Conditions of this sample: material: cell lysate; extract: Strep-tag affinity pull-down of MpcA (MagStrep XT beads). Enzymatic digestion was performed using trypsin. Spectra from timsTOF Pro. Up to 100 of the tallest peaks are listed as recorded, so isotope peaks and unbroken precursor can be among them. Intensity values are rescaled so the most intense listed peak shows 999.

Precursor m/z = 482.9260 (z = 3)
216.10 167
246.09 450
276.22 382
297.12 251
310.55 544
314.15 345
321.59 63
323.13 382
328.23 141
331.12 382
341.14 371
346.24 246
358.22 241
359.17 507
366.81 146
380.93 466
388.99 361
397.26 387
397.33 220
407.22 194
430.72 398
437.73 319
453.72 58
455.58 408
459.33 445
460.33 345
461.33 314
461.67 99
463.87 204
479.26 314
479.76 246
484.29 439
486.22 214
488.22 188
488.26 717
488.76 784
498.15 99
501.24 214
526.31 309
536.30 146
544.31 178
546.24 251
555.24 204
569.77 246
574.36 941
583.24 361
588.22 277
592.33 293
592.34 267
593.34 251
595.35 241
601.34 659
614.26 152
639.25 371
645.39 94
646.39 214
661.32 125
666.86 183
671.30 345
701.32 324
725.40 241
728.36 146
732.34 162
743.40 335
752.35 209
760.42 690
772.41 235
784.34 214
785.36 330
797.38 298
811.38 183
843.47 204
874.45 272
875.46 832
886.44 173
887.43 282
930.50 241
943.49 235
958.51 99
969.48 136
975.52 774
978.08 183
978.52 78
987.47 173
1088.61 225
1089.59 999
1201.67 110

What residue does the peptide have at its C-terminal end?
It is lysine (K).

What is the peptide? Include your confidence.
GGMILTNDADIAKK, high

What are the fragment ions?
246.09: b3; 328.23: y3-H2O; 346.24: y3; 358.22: internal-MIL; 359.17: b4; 437.73: y8^2+; 459.33: y4; 488.26: y9^2+; 488.76: y9^2+ isotope; 574.36: y5; 592.34: y11-H2O^2+; 601.34: y11^2+; 645.39: y6; 666.86: y12^2+; 743.40: y7-NH3; 760.42: y7; 785.36: b8-NH3; 874.45: y8; 975.52: y9; 1088.61: y10; 1201.67: y11

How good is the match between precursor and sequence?
Taking 482.9255 as the calculated m/z, the error equals +0.9 ppm.

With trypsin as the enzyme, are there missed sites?
Yes, 1; the enzyme did not cut after K13.

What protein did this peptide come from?
Serine hydroxymethyltransferase (glyA, Q57DY5), residues 249 to 262.